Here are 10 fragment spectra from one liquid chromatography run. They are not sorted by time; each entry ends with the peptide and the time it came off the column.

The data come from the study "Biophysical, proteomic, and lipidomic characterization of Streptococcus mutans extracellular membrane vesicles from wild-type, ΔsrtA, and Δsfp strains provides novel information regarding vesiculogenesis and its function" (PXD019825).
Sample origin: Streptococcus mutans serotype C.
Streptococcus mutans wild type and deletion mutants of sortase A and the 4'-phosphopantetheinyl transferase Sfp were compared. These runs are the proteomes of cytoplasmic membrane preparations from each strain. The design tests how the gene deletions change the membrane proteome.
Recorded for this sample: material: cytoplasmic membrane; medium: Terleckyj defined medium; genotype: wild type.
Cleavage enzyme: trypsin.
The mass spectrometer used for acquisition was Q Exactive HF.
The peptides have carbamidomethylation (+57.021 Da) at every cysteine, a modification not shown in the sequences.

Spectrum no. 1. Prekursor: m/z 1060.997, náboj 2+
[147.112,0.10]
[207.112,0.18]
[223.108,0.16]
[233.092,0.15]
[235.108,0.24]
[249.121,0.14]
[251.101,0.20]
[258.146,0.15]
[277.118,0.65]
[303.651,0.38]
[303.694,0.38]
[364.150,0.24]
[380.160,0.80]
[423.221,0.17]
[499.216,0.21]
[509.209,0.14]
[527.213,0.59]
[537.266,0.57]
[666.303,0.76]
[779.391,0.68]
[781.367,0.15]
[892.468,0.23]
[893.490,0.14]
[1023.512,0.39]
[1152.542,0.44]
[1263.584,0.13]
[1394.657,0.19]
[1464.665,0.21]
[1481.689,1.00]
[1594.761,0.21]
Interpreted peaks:
m/z 147.112: y1
m/z 423.221: y3
m/z 537.266: y4
m/z 666.303: y5
m/z 779.391: y6
m/z 892.468: y7
m/z 1023.512: y8
m/z 1152.542: y9
m/z 1394.657: y11
m/z 1481.689: y12
m/z 1594.761: y13
m/z 251.101: b2
m/z 527.213: b4
m/z 258.146: y2-H2O
m/z 1263.584: y10-NH3
m/z 1464.665: y12-NH3
m/z 233.092: b2-H2O
m/z 380.160: b3-H2O
m/z 223.108: a2
m/z 499.216: a4
m/z 207.112: internal SF-CO
m/z 235.108: internal SF
m/z 249.121: internal FE-CO
m/z 277.118: internal FE
m/z 364.150: internal SFE
Putative peptide: YSFEISNQEMLLENFEK, probability 0.99
RT: 107.9 min

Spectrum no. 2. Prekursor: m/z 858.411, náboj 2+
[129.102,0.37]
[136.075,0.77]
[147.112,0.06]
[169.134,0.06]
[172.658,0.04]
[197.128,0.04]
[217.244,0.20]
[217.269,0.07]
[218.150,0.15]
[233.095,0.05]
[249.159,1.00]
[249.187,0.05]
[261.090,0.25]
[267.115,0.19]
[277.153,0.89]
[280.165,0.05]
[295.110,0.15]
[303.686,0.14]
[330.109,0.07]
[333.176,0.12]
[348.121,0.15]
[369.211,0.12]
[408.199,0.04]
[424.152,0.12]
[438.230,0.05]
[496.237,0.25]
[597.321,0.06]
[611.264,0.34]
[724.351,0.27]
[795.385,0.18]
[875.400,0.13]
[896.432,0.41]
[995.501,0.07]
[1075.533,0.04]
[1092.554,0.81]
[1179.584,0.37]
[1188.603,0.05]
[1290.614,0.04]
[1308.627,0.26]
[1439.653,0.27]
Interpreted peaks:
m/z 147.112: y1
m/z 218.150: y2
m/z 333.176: y3
m/z 496.237: y4
m/z 611.264: y5
m/z 724.351: y6
m/z 795.385: y7
m/z 896.432: y8
m/z 995.501: y9
m/z 1092.554: y10
m/z 1179.584: y11
m/z 1308.627: y12
m/z 277.153: b2
m/z 129.102: y1-H2O
m/z 1075.533: y10-NH3
m/z 1290.614: y12-H2O
m/z 249.159: a2
m/z 169.134: internal PV-CO
m/z 197.128: internal PV
m/z 233.095: internal ME-CO
m/z 261.090: internal ME
m/z 267.115: internal YM-CO
m/z 295.110: internal YM
m/z 330.109: internal MES-H2O
m/z 348.121: internal MES
m/z 369.211: internal PVTA
m/z 424.152: internal YME
m/z 597.321: internal PVTAID
m/z 136.075: immonium Y
Putative peptide: IYMESPVTAIDYDAK, probability 0.99
RT: 78.4 min

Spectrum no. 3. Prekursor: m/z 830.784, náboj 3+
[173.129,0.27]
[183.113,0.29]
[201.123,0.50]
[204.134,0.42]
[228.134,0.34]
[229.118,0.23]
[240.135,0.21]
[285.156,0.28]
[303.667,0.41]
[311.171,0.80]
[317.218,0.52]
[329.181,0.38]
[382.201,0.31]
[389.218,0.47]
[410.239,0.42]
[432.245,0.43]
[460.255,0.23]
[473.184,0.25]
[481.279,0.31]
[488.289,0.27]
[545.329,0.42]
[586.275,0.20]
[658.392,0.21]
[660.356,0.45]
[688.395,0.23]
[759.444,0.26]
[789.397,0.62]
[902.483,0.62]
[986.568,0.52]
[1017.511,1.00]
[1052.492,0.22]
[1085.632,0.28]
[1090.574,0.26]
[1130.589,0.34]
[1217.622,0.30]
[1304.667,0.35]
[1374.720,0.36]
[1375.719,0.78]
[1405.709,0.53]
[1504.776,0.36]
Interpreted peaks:
m/z 204.134: y2
m/z 317.218: y3
m/z 432.245: y4
m/z 545.329: y5
m/z 660.356: y6
m/z 789.397: y7
m/z 902.483: y8
m/z 1017.511: y9
m/z 1130.589: y10
m/z 1217.622: y11
m/z 1304.667: y12
m/z 1405.709: y13
m/z 1504.776: y14
m/z 228.134: b3
m/z 329.181: b4
m/z 986.568: b10
m/z 1085.632: b11
m/z 311.171: b4-H2O
m/z 410.239: b5-H2O
m/z 481.279: b6-H2O
m/z 173.129: internal VT-CO
m/z 183.113: internal VT-H2O
m/z 201.123: internal VT
m/z 229.118: internal LD
m/z 389.218: internal PYK
m/z 460.255: internal APYK
m/z 473.184: internal DLED
m/z 488.289: internal PYKV
Putative peptide: AGVTVAPYKVVTSSLDLEDLDLGK, probability 0.99
RT: 105.0 min

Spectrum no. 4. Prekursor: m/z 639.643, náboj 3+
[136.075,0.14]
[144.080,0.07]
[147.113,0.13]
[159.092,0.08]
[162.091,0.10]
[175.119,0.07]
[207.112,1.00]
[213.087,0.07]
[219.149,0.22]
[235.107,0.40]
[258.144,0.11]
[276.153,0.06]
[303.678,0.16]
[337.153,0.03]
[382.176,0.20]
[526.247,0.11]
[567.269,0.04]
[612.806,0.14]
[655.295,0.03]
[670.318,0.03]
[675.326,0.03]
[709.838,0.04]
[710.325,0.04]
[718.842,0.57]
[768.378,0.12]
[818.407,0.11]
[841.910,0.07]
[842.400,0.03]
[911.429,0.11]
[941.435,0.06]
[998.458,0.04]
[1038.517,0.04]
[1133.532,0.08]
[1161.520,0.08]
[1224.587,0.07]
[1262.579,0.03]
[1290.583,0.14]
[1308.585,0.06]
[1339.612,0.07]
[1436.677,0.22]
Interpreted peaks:
m/z 147.113: y1
m/z 276.153: y2
m/z 526.247: y4
m/z 655.295: y5
m/z 768.378: y6
m/z 1038.517: y8
m/z 1224.587: y9
m/z 612.806: y9++
m/z 1339.612: y10
m/z 670.318: y10++
m/z 1436.677: y11
m/z 718.842: y11++
m/z 841.910: y13++
m/z 235.107: b2
m/z 382.176: b3
m/z 258.144: y2-H2O
m/z 709.838: y11-H2O++
m/z 710.325: y11-NH3++
m/z 207.112: a2
m/z 213.087: internal PD
m/z 136.075: immonium Y
m/z 159.092: immonium W
Putative peptide: SFFVPDWNRLESYEK, probability 0.99
RT: 92.9 min

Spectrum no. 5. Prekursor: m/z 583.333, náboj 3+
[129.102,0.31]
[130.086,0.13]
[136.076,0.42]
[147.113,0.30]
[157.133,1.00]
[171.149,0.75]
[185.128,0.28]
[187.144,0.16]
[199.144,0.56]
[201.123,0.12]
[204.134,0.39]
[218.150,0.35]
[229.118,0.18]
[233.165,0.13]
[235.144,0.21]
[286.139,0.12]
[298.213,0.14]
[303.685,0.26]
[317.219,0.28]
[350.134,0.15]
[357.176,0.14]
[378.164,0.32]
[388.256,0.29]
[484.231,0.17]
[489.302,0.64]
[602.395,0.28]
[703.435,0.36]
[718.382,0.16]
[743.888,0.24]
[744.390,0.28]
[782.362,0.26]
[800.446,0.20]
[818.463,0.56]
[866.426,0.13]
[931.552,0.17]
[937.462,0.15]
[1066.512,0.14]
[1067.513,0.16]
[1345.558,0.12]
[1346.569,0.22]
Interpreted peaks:
m/z 147.113: y1
m/z 204.134: y2
m/z 317.219: y3
m/z 388.256: y4
m/z 489.302: y5
m/z 602.395: y6
m/z 703.435: y7
m/z 818.463: y8
m/z 931.552: y9
m/z 199.144: b2
m/z 298.213: b3
m/z 129.102: y1-H2O
m/z 130.086: y1-NH3
m/z 800.446: y8-H2O
m/z 171.149: a2
m/z 157.133: internal AL-CO
m/z 185.128: internal AL
m/z 201.123: internal DL-CO
m/z 229.118: internal DL
m/z 286.139: internal DLG
m/z 357.176: internal DLGA
m/z 378.164: internal VYD
m/z 136.076: immonium Y
Putative peptide: VVVYDLGALDTITALGK, probability 0.99
RT: 113.7 min

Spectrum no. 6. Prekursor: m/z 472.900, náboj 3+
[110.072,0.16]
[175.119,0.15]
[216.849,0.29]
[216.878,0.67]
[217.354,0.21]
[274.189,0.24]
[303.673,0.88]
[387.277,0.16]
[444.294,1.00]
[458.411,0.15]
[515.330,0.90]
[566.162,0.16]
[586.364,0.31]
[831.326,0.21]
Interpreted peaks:
m/z 175.119: y1
m/z 274.189: y2
m/z 387.277: y3
m/z 444.294: y4
m/z 515.330: y5
m/z 586.364: y6
m/z 831.326: b7
m/z 110.072: immonium H
Putative peptide: AYHSDQEAAGLVR, probability 0.99
RT: 27.2 min

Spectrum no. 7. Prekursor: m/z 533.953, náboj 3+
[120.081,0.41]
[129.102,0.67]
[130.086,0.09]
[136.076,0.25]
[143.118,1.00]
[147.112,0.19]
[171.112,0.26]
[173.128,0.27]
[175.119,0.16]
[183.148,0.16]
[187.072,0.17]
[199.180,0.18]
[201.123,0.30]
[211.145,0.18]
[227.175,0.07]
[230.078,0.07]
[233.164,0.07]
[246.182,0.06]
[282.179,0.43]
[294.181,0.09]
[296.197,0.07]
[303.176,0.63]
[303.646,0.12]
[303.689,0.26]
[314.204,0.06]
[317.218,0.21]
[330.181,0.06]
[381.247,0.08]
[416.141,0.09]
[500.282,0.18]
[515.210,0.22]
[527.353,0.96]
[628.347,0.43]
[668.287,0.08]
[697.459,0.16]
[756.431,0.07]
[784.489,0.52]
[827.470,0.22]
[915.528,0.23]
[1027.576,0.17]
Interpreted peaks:
m/z 147.112: y1
m/z 246.182: y2
m/z 317.218: y3
m/z 527.353: y5
m/z 697.459: y7
m/z 784.489: y8
m/z 915.528: y9
m/z 171.112: b2
m/z 129.102: y1-H2O
m/z 130.086: y1-NH3
m/z 668.287: b7-NH3
m/z 143.118: a2
m/z 282.179: internal PLA
m/z 381.247: internal GIPL
m/z 416.141: internal DADN
Putative peptide: GIDADNVMSGIPLAVK, probability 0.99
RT: 91.4 min

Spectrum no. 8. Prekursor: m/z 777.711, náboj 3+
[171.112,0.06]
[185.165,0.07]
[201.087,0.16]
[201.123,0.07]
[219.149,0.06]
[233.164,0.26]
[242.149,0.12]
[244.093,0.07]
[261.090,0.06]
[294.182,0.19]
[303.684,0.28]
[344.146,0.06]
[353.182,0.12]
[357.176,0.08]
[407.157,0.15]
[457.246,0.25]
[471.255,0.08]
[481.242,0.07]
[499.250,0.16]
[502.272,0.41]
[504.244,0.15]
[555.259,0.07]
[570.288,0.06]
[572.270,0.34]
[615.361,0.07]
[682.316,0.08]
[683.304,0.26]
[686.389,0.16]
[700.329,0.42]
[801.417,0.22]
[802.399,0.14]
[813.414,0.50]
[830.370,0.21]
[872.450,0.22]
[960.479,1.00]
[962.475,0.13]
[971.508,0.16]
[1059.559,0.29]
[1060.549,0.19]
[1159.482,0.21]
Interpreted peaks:
m/z 294.182: y2
m/z 457.246: y3
m/z 572.270: y4
m/z 700.329: y5
m/z 813.414: y6
m/z 960.479: y7
m/z 1059.559: y8
m/z 201.087: b2
m/z 499.250: b5
m/z 570.288: b6
m/z 830.370: b8
m/z 1159.482: b11
m/z 682.316: y5-H2O
m/z 683.304: y5-NH3
m/z 481.242: b5-H2O
m/z 471.255: a5
m/z 171.112: internal GL
m/z 242.149: internal IQ
m/z 244.093: internal QD
m/z 261.090: internal ME
m/z 344.146: internal EVD
m/z 357.176: internal IQD
m/z 407.157: internal QDY
m/z 504.244: internal FIQD
Putative peptide: AEQGLAMEVDDLVFIQDYFK, probability 0.99
RT: 141.9 min

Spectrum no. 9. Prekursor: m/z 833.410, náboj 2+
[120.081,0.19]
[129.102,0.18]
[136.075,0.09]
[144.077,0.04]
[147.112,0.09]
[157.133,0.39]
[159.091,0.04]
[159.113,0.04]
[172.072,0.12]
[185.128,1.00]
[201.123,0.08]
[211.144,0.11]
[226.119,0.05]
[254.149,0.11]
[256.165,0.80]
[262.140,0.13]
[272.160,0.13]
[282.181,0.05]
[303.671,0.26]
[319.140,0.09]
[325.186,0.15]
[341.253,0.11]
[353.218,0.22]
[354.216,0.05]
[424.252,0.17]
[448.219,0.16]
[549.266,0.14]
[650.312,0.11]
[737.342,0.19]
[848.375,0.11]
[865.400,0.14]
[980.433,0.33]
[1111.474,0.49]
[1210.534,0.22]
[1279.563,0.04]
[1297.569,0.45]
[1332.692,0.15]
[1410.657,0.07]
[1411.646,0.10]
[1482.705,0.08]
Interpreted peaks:
m/z 147.112: y1
m/z 262.140: y2
m/z 448.219: y3
m/z 549.266: y4
m/z 650.312: y5
m/z 737.342: y6
m/z 865.400: y7
m/z 980.433: y8
m/z 1111.474: y9
m/z 1210.534: y10
m/z 1297.569: y11
m/z 1410.657: y12
m/z 185.128: b2
m/z 256.165: b3
m/z 129.102: y1-H2O
m/z 848.375: y7-NH3
m/z 1279.563: y11-H2O
m/z 157.133: a2
m/z 201.123: internal LS
m/z 254.149: internal ALS-H2O
m/z 272.160: internal ALS
m/z 159.091: immonium W
Putative peptide: LAALSVMDQSTTWDK, probability 0.99
RT: 81.0 min

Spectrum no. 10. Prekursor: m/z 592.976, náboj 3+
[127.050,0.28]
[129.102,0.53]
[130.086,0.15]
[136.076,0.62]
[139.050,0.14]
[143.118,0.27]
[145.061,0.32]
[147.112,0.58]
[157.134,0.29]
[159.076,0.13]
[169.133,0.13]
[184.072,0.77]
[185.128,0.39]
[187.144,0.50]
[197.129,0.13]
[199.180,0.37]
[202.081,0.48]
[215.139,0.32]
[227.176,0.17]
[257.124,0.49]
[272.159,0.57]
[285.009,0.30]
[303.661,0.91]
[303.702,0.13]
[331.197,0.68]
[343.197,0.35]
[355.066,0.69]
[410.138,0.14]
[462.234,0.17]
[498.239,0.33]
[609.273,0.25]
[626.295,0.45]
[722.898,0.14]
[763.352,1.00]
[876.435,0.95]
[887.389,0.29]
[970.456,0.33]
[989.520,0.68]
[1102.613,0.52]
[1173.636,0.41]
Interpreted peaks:
m/z 147.112: y1
m/z 498.239: y4
m/z 626.295: y5
m/z 763.352: y6
m/z 876.435: y7
m/z 989.520: y8
m/z 1102.613: y9
m/z 1173.636: y10
m/z 722.898: y13++
m/z 145.061: b2
m/z 202.081: b3
m/z 129.102: y1-H2O
m/z 130.086: y1-NH3
m/z 609.273: y5-NH3
m/z 127.050: b2-H2O
m/z 184.072: b3-H2O
m/z 157.134: internal AL-CO
m/z 159.076: internal SA
m/z 185.128: internal AL
m/z 199.180: internal LL-CO
m/z 227.176: internal LL
m/z 272.159: internal SAL
m/z 343.197: internal SALA
m/z 136.076: immonium Y
Putative peptide: GSGMSALALLLHQMGYK, probability 0.99
RT: 113.4 min